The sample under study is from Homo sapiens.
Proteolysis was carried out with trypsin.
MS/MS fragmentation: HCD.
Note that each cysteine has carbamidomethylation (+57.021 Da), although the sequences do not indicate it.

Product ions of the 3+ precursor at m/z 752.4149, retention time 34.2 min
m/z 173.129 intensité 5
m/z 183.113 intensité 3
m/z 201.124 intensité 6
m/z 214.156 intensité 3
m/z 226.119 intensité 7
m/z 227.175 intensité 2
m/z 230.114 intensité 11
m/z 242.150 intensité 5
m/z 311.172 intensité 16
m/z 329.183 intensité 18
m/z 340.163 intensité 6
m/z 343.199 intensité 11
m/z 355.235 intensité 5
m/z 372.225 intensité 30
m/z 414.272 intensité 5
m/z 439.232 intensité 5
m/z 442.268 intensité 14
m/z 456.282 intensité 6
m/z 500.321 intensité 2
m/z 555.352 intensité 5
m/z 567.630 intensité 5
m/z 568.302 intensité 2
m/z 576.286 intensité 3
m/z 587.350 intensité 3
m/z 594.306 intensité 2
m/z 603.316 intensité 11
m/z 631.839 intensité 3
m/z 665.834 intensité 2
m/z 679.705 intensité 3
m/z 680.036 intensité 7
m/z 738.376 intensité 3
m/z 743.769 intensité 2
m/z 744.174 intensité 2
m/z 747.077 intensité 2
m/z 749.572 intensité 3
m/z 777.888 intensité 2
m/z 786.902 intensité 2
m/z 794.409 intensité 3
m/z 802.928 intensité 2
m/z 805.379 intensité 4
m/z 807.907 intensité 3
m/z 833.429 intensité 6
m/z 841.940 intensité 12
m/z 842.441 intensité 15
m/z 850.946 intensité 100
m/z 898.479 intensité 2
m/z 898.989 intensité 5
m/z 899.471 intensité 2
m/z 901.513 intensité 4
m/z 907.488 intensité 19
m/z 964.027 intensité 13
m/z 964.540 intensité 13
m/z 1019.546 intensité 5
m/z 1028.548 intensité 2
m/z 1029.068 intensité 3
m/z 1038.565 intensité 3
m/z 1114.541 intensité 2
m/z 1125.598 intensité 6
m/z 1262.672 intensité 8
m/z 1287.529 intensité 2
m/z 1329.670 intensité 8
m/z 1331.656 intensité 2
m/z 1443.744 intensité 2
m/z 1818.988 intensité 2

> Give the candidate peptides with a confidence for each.
VTQLLPQNVHSHNSISKPQK - high

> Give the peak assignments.
173.129 a2
183.113 b2-H2O
201.124 b2
226.119 int PQ
227.175 int LL
230.114 int TQ
242.150 y4-NH3²⁺
311.172 b3-H2O
329.183 b3
340.163 int PQN
343.199 int TQL
355.235 int QLL
372.225 y3
414.272 a4
439.232 int PQNV
442.268 b4
456.282 int TQLL
500.321 y4
555.352 b5
576.286 int PQNVH
587.350 y5
631.839 y11²⁺
841.940 y15-H2O²⁺
842.441 y15-NH3²⁺
850.946 y15²⁺
898.479 y16-H2O²⁺
898.989 y16-NH3²⁺
901.513 y8
907.488 y16²⁺
964.027 y17²⁺
1019.546 y18-NH3²⁺
1038.565 y9
1125.598 y10
1262.672 y11